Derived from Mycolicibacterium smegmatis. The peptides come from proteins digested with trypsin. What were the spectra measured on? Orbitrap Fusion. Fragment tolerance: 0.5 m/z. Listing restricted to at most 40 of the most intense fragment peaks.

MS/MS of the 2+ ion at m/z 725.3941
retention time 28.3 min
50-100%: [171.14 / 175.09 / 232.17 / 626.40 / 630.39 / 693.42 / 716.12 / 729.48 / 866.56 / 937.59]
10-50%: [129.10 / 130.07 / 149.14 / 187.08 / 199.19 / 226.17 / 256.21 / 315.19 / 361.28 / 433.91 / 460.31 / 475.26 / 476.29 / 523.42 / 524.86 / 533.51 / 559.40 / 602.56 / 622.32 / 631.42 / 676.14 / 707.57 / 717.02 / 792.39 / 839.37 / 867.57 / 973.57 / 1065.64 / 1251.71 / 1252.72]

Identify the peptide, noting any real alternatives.
* VVGEQAHVAVVEGR (confidence 99%)

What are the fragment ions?
171.14 a2
175.09 y1
199.19 b2
232.17 y2
256.21 b3
361.28 y3
433.91 y8++
460.31 y4
533.51 y10++
559.40 y5
626.40 y12++
630.39 y6
631.42 y6 M+1
676.14 y13++
716.12 prec-H2O++
729.48 y7
866.56 y8
867.57 y8 M+1
937.59 y9
973.57 b10-NH3
1065.64 y10
1251.71 y12
1252.72 y12 M+1

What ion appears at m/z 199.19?
The peak at m/z 199.19 comes from b2, that is, the first 2 residues (VV), charge 1+.

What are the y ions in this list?
y1, y2, y3, y4, y5, y6, y7, y8, y9, y10, y12 and y13.

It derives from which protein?
Uncharacterized protein (MSMEI_3709, I7FN85), residues 86 to 99 (shared; other genes: 1).